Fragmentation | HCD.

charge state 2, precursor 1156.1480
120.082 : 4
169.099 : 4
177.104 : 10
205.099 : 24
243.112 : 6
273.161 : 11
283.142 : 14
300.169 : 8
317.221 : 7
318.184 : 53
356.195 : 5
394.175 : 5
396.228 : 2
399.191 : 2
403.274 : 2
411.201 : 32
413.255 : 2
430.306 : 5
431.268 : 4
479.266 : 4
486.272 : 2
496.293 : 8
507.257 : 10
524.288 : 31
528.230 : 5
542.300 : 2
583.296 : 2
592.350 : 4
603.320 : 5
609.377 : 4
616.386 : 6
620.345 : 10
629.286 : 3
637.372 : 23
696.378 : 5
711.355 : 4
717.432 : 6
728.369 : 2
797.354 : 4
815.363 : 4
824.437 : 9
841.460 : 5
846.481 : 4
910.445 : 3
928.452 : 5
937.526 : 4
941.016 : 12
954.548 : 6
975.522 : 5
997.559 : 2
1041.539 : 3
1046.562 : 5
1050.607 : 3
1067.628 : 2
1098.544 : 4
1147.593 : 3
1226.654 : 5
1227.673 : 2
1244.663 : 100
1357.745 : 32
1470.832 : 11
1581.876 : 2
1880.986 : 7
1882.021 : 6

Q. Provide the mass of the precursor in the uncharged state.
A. Taking the proton mass 1.00728 off the m/z and then multiplying by 2 gives 2310.281 Da.

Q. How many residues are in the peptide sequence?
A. 21 residues.

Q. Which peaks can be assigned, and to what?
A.
317.22 → y3+ +GLK
430.31 → y4+ +L
616.39 → y5+ +W
717.43 → y6+ +T
846.48 → y7+ +E
975.52 → y8+ +E
1046.56 → y9+ +A
1244.66 → y11+ +PT
1357.75 → y12+ +I
1470.83 → y13+ +I
941.02 → y17++
997.56 → y18++ +L
205.10 → b2+ +GF
318.18 → b3+ +L
431.27 → b4+ +L
841.46 → b8+
954.55 → b9+ +I
1067.63 → b10+ +I
1226.65 → y11-H2O+
1581.88 → y14-NH3+
413.26 → b4-H2O+
696.38 → b7-NH3+
824.44 → b8-NH3+
937.53 → b9-NH3+
1050.61 → b10-NH3+
177.10 → a2+
403.27 → a4+
169.10 → internal PA
243.11 → internal NQ
283.14 → internal PAN
356.20 → internal NQI
396.23 → internal LPAN
399.19 → internal PTAE
411.20 → internal PANQ
524.29 → internal PANQI
629.29 → internal PTAEET
637.37 → internal PANQII
120.08 → immonium F

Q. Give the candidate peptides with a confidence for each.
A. GFLLPANQIIPTAEETWLGLK (prob. 99%)

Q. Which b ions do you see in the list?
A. b2, b3, b4, b8, b9 and b10.

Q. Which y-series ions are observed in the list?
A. y3, y4, y5, y6, y7, y8, y9, y11, y12, y13, y17 and y18.

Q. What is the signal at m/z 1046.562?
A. Peak m/z 1046.562 -> y9+: the last 9 residues (AEETWLGLK), charge 1+.

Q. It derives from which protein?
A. Carboxypeptidase A4 (CPA4, Q9UI42), residues 390 to 410.